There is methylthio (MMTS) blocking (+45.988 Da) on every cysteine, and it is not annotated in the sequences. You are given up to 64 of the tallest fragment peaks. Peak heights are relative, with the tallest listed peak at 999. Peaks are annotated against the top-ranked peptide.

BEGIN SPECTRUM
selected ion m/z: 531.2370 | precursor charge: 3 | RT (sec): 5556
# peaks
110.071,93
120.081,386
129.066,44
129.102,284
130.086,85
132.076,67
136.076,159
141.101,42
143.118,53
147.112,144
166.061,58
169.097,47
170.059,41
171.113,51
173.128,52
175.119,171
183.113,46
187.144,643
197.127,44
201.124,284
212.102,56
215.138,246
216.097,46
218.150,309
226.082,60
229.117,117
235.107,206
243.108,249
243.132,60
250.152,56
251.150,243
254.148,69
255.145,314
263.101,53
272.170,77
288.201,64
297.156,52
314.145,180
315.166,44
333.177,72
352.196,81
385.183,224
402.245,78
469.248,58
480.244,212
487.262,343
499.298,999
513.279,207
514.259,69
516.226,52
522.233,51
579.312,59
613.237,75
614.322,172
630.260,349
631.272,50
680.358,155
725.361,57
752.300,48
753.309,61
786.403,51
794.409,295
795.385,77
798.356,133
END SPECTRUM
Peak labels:
mz,ion
175.119,y1 +R
288.201,y2 +L
402.245,y3 +N
499.298,y4 +P
250.152,y4^2
614.322,y5 +D
251.150,b2 +LH
352.196,b3 +T
725.361,y6-17
110.071,H immonium
120.081,F immonium
Possible peptides:
#1 LHTFCDSQDPNLR, probability 99%
Formula: C66H102N20O22S2; Precursor mass error: -1.7 ppm; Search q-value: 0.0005; Protein match: AP-3 complex subunit delta (APL5, Q08951); Species: Saccharomyces cerevisiae

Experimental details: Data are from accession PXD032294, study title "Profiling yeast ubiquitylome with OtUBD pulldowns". Sample organism: Saccharomyces cerevisiae. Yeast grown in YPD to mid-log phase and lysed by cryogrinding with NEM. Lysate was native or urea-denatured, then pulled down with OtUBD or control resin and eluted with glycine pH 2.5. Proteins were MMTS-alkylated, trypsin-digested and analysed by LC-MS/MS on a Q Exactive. Sample conditions: material: whole cell lysate, affinity pulldown eluate; medium: YPD; time: mid-exponential phase. Digestion was done with trypsin. Instrument of acquisition: Q Exactive.